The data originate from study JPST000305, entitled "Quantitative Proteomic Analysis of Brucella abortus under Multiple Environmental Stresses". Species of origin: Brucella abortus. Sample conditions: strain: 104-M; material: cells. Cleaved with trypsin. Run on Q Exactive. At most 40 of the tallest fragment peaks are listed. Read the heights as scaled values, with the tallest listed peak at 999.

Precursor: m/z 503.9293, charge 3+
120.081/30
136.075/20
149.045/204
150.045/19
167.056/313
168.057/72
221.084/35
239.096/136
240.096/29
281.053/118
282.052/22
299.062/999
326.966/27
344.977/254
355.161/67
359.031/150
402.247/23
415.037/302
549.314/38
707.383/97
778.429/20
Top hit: YTPEQIASAFLNR
Match confidence: 0.90
Competing matches: none
Molecular formula: C68H104N18O21
Monoisotopic mass: 1508.7623 Da
Precursor mass error: +2.5 ppm
Protein match: ATP-dependent RNA helicase, DEAD/DEAH box family (BruAb1_0121, Q57FP7)
Species: Brucella abortus
Neutral mass: 1508.766 Da
Stretches of unproven order: Y1-I6, S8-A9, L11-R13
Peak assignments:
120.081/30 "F immonium"
136.075/20 "Y immonium"
149.045/204 "?"
150.045/19 "?"
167.056/313 "?"
168.057/72 "?"
221.084/35 "?"
239.096/136 "?"
240.096/29 "?"
281.053/118 "?"
282.052/22 "?"
299.062/999 "?"
326.966/27 "?"
344.977/254 "?"
355.161/67 "?"
359.031/150 "?"
402.247/23 "y3"
415.037/302 "?"
549.314/38 "y4"
707.383/97 "y6"
778.429/20 "y7"